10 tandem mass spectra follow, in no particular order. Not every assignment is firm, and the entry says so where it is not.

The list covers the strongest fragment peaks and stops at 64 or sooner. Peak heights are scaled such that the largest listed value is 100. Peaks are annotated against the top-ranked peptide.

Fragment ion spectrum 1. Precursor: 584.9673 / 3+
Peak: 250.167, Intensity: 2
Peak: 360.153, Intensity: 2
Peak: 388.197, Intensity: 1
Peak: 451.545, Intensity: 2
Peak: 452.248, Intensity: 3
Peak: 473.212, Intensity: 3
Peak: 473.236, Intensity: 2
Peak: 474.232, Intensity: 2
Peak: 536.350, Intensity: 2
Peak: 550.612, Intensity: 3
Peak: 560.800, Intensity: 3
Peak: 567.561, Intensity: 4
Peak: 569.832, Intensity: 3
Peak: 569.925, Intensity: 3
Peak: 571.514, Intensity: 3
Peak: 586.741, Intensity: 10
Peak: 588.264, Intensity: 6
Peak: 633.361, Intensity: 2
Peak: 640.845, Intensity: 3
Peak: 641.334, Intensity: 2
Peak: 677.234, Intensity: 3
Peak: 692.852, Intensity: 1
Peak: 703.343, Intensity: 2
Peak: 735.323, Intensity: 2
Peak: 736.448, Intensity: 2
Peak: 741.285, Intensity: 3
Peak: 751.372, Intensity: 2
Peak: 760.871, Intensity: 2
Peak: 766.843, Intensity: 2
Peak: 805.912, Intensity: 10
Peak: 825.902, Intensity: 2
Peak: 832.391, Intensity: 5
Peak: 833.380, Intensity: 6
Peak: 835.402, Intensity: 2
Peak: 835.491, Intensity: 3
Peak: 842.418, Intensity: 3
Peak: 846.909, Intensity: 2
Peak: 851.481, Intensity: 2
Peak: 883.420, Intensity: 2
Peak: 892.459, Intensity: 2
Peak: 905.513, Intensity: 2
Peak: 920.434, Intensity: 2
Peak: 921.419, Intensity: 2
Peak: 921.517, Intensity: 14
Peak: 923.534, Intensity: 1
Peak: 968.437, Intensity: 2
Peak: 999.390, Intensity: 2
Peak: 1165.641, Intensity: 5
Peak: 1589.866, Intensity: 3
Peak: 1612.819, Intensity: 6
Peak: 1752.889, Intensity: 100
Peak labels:
  473.236 y4
  588.264 y5
  735.323 y6
  832.391 y7
  805.912 y13^2
  921.517 b8
  1165.641 b10
  640.845 b11^2
  452.248 b8-H2O^2
  1752.889 precursor
Shortlist:
  AAQVHLK[hydroxyisobutyryl]SPFDPDNK: 0.40

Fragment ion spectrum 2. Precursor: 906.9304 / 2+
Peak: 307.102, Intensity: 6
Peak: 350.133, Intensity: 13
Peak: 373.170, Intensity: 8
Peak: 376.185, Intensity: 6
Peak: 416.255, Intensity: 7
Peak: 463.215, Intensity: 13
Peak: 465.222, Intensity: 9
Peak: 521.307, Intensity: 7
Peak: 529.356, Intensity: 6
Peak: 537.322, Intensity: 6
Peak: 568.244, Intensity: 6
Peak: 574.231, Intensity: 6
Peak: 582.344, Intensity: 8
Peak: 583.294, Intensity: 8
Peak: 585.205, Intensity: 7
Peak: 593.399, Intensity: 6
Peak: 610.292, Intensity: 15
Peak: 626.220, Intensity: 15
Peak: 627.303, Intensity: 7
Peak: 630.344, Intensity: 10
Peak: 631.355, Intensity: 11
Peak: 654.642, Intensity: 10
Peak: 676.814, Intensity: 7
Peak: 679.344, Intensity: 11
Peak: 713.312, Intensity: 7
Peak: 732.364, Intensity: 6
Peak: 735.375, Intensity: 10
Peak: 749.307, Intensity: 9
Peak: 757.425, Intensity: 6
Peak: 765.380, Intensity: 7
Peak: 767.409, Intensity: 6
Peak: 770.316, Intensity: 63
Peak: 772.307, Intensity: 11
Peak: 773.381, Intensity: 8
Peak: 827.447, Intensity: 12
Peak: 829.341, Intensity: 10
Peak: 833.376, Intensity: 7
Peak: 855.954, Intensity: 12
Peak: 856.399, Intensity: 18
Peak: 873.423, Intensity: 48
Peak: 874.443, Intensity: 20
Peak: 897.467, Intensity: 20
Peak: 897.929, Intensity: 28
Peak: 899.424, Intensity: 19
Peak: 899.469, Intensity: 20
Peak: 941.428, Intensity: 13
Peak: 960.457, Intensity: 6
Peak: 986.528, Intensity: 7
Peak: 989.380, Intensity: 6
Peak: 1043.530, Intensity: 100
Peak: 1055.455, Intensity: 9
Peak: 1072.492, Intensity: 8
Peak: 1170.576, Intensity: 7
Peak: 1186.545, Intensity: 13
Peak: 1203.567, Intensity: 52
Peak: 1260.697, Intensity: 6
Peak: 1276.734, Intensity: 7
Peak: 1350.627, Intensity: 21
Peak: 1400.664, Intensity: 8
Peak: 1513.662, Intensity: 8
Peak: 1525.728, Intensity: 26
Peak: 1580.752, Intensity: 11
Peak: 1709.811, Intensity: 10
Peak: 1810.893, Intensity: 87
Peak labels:
  630.344 y5
  873.423 y7
  986.528 y8
  1043.530 y9
  1203.567 y10
  1350.627 y11
  732.364 y12^2
  350.133 b3
  463.215 b4
  610.292 b5
  770.316 b6
  1055.455 b9
  856.399 y7-NH3
  1186.545 y10-NH3
  897.929 precursor-H2O^2
  376.185 internal DLF
Shortlist:
  AYDLFC[Carbamidomethyl]GLDQDK[hydroxyisobutyryl]GPK: 0.85

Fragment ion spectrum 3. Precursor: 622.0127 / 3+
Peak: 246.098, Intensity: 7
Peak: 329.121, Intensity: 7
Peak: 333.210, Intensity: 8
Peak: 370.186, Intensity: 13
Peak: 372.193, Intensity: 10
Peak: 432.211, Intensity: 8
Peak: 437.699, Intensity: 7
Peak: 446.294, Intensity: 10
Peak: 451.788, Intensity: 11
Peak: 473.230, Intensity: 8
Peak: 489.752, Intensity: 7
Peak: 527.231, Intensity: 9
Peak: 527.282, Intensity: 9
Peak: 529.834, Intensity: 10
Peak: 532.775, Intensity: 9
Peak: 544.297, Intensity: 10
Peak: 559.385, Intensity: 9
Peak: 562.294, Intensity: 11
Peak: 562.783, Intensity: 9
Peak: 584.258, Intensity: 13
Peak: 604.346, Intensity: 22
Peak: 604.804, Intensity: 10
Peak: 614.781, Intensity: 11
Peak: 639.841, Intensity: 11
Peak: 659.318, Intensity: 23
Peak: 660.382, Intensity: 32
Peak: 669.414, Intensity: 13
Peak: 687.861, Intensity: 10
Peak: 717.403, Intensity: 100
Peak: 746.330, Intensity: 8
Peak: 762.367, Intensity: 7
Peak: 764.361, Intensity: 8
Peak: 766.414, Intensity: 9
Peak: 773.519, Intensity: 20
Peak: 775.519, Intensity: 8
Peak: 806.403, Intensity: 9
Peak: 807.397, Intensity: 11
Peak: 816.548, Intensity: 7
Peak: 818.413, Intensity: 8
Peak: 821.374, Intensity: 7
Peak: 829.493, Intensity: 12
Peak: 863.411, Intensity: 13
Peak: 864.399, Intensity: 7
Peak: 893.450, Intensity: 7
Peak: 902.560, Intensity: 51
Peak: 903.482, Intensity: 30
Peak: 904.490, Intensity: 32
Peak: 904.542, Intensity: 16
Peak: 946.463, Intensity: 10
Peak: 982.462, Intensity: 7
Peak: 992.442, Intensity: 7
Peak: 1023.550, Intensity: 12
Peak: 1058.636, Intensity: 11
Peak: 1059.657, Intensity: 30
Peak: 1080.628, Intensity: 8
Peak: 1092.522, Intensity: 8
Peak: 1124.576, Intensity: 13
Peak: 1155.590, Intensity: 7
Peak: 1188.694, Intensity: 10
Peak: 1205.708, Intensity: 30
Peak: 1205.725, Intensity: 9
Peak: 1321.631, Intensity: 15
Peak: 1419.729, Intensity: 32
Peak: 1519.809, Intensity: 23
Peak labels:
  446.294 y4
  559.385 y5
  773.519 y6
  902.560 y7
  451.788 y7^2
  1058.636 y9
  529.834 y9^2
  1205.708 y10
  659.318 b6
  863.411 b8
  432.211 b8^2
  1188.694 y10-NH3
  473.230 b9-NH3^2
Shortlist:
  C[Carbamidomethyl]KDGVVFGVEK[hydroxyisobutyryl]LVLSK: 0.40

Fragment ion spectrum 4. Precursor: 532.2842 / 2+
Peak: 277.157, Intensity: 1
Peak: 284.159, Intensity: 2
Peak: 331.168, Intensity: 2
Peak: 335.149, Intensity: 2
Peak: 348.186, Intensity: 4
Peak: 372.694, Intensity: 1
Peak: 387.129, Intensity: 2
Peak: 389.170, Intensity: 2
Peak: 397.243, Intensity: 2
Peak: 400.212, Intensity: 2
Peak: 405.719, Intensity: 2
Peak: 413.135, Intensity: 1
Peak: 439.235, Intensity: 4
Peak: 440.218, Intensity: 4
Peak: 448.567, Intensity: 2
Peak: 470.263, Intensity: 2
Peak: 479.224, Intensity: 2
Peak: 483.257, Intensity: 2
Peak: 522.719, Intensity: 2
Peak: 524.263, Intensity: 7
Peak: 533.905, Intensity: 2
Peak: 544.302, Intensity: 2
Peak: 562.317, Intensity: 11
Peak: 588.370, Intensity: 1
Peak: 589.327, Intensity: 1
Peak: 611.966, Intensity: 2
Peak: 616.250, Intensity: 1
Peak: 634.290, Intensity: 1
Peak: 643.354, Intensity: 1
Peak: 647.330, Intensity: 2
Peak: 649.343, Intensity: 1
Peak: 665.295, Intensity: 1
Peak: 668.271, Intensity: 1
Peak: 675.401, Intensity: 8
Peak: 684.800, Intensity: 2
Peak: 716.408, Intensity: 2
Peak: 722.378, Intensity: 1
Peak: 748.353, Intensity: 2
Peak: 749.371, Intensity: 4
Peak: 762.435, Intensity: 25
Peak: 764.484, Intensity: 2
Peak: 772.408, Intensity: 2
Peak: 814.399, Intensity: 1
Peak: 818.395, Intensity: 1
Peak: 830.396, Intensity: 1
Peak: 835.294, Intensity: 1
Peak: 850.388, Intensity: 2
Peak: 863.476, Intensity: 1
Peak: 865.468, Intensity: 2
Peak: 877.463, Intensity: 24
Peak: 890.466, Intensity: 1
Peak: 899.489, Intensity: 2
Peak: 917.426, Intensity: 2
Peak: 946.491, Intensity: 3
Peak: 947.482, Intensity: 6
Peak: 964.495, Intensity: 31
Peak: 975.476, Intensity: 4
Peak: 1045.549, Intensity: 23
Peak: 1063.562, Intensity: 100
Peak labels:
  348.186 y3
  562.317 y4
  675.401 y5
  762.435 y6
  877.463 y7
  439.235 y7^2
  964.495 y8
  389.170 b4
  544.302 y4-H2O
  946.491 y8-H2O
  947.482 y8-NH3
  1063.562 precursor
Shortlist:
  VSDSLK[hydroxyisobutyryl]NSK: 0.90

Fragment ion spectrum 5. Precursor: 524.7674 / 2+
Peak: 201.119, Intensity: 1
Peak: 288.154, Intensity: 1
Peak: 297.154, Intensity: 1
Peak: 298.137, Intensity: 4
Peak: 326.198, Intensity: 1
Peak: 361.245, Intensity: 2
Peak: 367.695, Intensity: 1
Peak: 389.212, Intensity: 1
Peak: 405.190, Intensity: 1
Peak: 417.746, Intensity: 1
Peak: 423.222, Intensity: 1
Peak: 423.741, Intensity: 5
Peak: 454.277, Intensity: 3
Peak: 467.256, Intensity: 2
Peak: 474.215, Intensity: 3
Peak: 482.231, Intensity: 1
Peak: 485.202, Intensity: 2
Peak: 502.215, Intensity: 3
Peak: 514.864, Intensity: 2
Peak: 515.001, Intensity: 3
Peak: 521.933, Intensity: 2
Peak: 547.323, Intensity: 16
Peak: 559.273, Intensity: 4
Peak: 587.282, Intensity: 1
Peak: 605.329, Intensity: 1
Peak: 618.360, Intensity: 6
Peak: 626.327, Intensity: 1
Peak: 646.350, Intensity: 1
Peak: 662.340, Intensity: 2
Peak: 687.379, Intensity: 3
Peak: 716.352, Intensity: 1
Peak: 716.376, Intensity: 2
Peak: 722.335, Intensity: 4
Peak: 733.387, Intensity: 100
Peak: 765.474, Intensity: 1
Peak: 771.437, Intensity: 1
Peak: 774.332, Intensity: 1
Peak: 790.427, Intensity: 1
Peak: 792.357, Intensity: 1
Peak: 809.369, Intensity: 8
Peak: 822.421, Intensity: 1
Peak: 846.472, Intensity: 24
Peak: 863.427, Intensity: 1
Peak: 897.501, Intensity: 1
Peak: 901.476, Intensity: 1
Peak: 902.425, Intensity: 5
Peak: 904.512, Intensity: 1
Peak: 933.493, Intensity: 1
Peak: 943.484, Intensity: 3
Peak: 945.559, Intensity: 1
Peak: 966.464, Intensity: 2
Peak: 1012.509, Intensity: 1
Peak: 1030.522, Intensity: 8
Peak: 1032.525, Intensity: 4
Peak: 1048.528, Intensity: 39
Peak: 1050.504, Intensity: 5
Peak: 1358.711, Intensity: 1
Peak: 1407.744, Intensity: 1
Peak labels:
  361.245 y2
  547.323 y3
  618.360 y4
  733.387 y5
  846.472 y6
  423.741 y6^2
  467.256 y7^2
  502.215 b5
  902.425 b7
  298.137 b3-H2O
  288.154 a3
  1048.528 precursor
  587.282 internal DAWK[hydroxyisobutyryl]
Shortlist:
  DSLDAWK[hydroxyisobutyryl]K: 0.85

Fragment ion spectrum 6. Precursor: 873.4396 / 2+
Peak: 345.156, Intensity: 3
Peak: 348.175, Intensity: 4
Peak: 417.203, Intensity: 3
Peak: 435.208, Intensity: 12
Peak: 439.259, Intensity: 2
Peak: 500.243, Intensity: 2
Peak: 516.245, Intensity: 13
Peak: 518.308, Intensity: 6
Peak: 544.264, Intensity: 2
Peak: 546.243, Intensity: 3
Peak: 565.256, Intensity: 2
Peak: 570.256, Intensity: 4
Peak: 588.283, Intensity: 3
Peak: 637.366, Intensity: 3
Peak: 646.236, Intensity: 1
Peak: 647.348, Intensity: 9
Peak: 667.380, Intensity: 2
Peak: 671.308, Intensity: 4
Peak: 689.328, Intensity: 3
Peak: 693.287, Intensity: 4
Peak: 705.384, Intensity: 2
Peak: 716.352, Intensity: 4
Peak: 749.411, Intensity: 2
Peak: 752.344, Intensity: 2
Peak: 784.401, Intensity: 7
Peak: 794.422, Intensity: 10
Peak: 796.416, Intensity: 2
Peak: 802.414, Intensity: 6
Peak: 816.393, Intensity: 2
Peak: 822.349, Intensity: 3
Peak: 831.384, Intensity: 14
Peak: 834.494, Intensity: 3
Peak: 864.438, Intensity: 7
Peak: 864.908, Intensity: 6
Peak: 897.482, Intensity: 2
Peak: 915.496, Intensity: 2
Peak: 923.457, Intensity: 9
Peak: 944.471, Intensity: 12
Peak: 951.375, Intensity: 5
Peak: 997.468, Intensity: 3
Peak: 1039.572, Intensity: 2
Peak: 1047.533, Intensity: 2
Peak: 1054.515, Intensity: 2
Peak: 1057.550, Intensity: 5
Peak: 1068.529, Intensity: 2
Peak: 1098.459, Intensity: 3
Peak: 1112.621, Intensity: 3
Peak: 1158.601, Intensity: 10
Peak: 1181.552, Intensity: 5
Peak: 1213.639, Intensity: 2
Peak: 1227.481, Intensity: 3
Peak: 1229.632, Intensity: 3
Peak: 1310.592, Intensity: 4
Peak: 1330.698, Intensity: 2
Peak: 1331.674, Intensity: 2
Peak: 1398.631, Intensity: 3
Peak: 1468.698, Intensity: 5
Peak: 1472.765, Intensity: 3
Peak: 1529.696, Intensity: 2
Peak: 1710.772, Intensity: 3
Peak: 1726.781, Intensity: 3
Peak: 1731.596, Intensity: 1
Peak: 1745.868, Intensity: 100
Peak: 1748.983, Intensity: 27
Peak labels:
  516.245 y4
  716.352 y5
  831.384 y6
  944.471 y7
  1057.550 y8
  1158.601 y9
  1229.632 y10
  1330.698 y11
  1472.765 y13
  345.156 b3
  588.283 b6
  689.328 b7
  802.414 b8
  915.496 b9
  671.308 b7-H2O
  784.401 b8-H2O
  897.482 b9-H2O
  864.438 precursor-H2O^2
  1745.868 precursor
Shortlist:
  LC[Carbamidomethyl]AATATILDK[Lactyl]PEDR: 0.90

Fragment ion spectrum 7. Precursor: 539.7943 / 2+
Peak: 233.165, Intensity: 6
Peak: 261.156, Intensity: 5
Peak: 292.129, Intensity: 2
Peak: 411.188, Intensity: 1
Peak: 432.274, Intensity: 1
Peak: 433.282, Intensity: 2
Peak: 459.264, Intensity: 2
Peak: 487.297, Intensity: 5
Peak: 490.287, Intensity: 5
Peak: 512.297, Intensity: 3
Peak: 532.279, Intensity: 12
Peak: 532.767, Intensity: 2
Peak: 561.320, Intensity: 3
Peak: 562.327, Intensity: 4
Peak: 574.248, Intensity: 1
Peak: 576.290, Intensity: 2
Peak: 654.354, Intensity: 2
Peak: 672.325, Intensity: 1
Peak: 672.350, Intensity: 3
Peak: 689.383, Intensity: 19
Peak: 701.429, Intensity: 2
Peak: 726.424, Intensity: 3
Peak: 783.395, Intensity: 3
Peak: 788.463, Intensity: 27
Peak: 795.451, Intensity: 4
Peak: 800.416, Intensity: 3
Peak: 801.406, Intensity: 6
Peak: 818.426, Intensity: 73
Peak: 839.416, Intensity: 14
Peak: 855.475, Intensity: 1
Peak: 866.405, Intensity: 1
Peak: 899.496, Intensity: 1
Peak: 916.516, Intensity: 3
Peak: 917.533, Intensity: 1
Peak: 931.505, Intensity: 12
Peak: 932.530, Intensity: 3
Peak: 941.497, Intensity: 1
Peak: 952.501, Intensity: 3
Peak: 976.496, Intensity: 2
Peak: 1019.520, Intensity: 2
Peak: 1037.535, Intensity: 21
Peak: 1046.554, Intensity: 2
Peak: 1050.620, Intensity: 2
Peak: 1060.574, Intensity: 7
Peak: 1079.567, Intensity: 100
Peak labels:
  432.274 y3
  561.320 y4
  689.383 y5
  818.426 y6
  931.505 y7
  261.156 b2
  672.350 y5-NH3
  800.416 y6-H2O
  801.406 y6-NH3
  233.165 a2
Shortlist:
  FIEQEK[hydroxyisobutyryl]AK: 0.80
  FIEQEKAK[hydroxyisobutyryl]: 0.10
The site of the modification is ambiguous.

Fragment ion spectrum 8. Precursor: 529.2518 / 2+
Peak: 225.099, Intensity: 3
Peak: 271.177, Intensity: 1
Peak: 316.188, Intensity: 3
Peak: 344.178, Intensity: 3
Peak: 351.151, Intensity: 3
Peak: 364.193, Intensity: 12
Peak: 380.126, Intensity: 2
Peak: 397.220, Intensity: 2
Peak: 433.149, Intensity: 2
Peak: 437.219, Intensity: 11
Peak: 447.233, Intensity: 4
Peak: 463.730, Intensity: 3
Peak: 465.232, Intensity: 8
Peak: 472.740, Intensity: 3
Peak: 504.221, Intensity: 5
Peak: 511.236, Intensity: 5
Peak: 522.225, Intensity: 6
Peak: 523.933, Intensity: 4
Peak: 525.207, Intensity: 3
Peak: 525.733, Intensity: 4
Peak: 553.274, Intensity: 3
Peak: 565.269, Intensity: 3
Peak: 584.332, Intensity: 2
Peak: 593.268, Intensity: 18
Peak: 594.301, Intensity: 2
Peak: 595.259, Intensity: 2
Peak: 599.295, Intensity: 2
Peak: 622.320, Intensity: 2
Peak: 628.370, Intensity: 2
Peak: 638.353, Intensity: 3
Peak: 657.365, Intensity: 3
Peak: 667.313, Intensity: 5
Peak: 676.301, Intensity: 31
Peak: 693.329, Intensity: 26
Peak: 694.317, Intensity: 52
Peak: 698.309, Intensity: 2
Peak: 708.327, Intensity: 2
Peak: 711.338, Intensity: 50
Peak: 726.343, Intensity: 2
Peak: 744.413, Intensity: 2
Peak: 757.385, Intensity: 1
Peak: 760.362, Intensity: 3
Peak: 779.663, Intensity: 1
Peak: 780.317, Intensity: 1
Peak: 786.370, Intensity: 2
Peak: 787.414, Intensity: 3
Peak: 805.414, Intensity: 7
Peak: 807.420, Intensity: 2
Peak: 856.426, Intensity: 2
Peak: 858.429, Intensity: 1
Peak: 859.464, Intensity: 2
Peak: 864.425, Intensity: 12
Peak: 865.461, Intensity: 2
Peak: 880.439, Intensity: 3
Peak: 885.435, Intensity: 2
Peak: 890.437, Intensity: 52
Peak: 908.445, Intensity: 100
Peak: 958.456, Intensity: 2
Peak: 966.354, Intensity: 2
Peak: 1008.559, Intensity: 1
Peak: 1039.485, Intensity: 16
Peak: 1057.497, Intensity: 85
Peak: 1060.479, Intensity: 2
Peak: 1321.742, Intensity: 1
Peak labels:
  364.193 y2
  465.232 y3
  805.414 y7
  522.225 b5
  593.268 b6
  694.317 b7
  908.445 b8
  447.233 y3-H2O
  504.221 b5-H2O
  676.301 b7-H2O
  890.437 b8-H2O
  225.099 a2
  565.269 a6
  1057.497 precursor
  316.188 internal TK[hydroxyisobutyryl]
Shortlist:
  DHPTAATK[hydroxyisobutyryl]M: 0.90

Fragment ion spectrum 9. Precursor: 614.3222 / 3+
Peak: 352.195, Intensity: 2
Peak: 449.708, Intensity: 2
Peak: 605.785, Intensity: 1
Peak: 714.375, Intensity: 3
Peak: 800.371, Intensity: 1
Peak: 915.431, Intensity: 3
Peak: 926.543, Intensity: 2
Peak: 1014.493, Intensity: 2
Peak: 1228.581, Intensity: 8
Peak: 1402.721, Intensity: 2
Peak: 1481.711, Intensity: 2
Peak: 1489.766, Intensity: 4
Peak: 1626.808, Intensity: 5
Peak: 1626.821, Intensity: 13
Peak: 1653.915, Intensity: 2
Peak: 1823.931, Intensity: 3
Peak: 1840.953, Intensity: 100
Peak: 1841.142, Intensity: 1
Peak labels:
  714.375 y5
  926.543 y7
  1402.721 y11
  1489.766 y12
  1626.821 y13
  352.195 b3
  915.431 b8
  1014.493 b9
  449.708 b8-NH3^2
  1840.953 precursor
Shortlist:
  TIHSYQGQVISHEK[hydroxyisobutyryl]K: 0.35

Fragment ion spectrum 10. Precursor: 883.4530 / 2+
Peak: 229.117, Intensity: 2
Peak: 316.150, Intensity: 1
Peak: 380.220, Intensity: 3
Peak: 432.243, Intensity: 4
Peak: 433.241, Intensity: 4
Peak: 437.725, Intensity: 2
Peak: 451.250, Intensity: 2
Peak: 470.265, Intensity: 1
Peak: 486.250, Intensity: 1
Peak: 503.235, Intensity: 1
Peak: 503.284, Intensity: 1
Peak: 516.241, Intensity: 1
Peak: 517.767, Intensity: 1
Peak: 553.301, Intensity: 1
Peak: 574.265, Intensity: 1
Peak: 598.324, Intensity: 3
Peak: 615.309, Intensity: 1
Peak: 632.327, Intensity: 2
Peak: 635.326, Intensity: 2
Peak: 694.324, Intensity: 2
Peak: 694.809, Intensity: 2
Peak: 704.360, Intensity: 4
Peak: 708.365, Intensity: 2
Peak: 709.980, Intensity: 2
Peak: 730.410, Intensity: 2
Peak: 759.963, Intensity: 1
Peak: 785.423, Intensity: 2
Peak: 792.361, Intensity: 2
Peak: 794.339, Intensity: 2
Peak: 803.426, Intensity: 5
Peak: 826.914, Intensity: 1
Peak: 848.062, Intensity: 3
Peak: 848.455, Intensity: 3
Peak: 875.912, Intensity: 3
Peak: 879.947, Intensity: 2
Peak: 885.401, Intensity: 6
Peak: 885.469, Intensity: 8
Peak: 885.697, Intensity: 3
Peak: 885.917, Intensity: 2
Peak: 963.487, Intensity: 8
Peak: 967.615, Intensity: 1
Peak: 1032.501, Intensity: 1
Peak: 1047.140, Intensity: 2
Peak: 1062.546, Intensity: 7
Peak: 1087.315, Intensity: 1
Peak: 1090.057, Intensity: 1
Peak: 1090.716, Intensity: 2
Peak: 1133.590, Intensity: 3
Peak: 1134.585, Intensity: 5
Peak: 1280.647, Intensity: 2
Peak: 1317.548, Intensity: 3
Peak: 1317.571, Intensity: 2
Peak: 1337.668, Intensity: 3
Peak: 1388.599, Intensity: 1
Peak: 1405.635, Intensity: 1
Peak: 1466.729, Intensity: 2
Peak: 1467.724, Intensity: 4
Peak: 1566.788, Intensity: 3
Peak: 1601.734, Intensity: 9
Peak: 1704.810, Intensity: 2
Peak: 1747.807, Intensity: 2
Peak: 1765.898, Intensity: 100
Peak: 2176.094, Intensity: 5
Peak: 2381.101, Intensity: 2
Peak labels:
  432.243 y4
  503.284 y5
  848.455 y7
  963.487 y8
  1062.546 y9
  1133.590 y10
  1280.647 y11
  1337.668 y12
  1466.729 y13
  826.914 y15^2
  486.250 b5
  704.360 b7
  803.426 b8
  632.327 b11^2
  615.309 b6-H2O
  785.423 b8-H2O
  1765.898 precursor
  1467.724 y13 M+1
Shortlist:
  LSVEGFAVDK[hydroxyisobutyryl]MAGEVK: 0.85

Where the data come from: The sample analysed here came from Mus musculus. Proteins were subjected to digestion with trypsin. Mass spectrometer: timsTOF Pro. Charge deconvolution was applied to those fragments whose charge was readable.